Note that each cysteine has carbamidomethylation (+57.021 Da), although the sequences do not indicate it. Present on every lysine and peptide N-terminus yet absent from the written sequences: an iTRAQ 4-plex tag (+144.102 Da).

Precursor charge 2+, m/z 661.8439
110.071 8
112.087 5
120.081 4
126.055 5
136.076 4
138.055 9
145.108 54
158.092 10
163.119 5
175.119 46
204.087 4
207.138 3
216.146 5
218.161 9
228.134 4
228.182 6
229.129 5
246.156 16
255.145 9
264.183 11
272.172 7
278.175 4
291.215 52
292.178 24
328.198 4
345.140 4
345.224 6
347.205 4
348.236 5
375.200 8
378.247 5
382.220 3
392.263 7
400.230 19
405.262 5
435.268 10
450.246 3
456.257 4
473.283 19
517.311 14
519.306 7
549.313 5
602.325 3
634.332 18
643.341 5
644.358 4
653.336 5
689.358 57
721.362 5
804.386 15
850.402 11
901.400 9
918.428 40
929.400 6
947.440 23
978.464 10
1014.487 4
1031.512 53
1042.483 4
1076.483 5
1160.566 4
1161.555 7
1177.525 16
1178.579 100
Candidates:
  FLNDSEQVAR: 0.99
Mods: only the fixed ones
Chemical formula: C54[13C]3H91N16[15N]O19
Calculated mass: 1321.6748 Da
Intensity explained: 54%
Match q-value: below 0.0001
Protein match: Transmembrane and ubiquitin-like domain-containing protein 1 (Tmub1, Q9JMG3)
Position in protein: 108-117
Species: Mus musculus
Precursor neutral mass: 1321.673 Da
Order not shown by the fragments: none
Interpreted peaks:
mz,ion
175.119,y(1)
246.156,y(2)
345.224,y(3)
473.283,y(4)
602.325,y(5)
689.358,y(6)
804.386,y(7)
918.428,y(8)
1031.512,y(9)
292.178,b(1)
405.262,b(2)
519.306,b(3)
634.332,b(4)
721.362,b(5)
850.402,b(6)
978.464,b(7)
158.092,y(1)-NH3
229.129,y(2)-NH3
328.198,y(3)-NH3
456.257,y(4)-NH3
901.400,y(8)-NH3
1014.487,y(9)-NH3
264.183,a(1)
653.336,p-NH3 2+
228.134,int. LN
345.140,int. SEQ
112.087,R-NH3 immonium
120.081,F immonium
145.108,tag ion

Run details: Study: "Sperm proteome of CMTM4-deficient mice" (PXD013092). The sample was taken from Mus musculus. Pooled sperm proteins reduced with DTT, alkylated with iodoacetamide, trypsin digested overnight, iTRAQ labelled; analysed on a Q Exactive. Conditions of this sample: material: sperm; itraq mix: Cmtm4 knockout and wild type. Protease used: trypsin. Acquisition instrument: Q Exactive.